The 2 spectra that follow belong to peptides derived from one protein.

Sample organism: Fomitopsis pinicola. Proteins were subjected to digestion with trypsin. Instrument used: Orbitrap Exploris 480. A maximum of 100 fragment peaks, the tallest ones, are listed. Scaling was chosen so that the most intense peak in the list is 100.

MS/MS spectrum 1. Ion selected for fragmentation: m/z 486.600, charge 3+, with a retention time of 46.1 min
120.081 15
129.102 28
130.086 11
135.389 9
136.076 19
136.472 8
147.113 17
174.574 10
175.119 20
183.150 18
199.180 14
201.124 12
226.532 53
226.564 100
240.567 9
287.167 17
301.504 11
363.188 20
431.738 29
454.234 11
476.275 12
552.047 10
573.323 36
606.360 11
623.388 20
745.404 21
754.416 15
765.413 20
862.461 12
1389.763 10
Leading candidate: KVNAPLMMPISEK, firm, 99%
Interpreted peaks: 129.102 -> y1-H2O; 130.086 -> y1-NH3; 147.113 -> y1; 287.167 -> y5²⁺; 363.188 -> y3; 476.275 -> y4; 573.323 -> y5; 606.360 -> b6-NH3; 623.388 -> b6

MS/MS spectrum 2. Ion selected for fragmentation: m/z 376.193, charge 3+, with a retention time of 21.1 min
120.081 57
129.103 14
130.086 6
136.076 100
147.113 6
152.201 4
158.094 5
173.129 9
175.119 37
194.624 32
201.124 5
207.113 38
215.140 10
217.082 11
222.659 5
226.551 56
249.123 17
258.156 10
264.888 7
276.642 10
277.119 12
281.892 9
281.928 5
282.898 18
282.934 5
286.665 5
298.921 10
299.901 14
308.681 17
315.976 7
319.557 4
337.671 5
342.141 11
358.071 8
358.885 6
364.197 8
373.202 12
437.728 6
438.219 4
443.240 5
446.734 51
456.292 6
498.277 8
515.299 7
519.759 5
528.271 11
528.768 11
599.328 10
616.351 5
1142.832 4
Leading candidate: AYFETPSRR, firm, 99%
Interpreted peaks: 120.081 -> imm. F; 136.076 -> imm. Y; 158.094 -> y1-NH3; 175.119 -> y1; 207.113 -> a2; 249.123 -> internal FE-CO; 258.156 -> y4²⁺; 277.119 -> internal FE; 308.681 -> y5²⁺; 364.197 -> y6-H2O²⁺; 373.202 -> y6²⁺; 437.728 -> y7-H2O²⁺; 438.219 -> y7-NH3²⁺; 446.734 -> y7²⁺; 498.277 -> y4-NH3; 515.299 -> y4; 519.759 -> y8-NH3²⁺; 528.271 -> y8²⁺; 528.768 -> y8²⁺ 13C; 599.328 -> y5-NH3; 616.351 -> y5

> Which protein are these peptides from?
Eukaryotic peptide chain release factor GTP-binding subunit (FOMPIDRAFT_1035273, S8EHD3, Fomitopsis schrenkii).

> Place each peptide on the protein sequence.
AYFETPSRR (222-230), KVNAPLMMPISEK (376-388).

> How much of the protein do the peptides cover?
Sequence coverage is 4% (22 of 593 residues).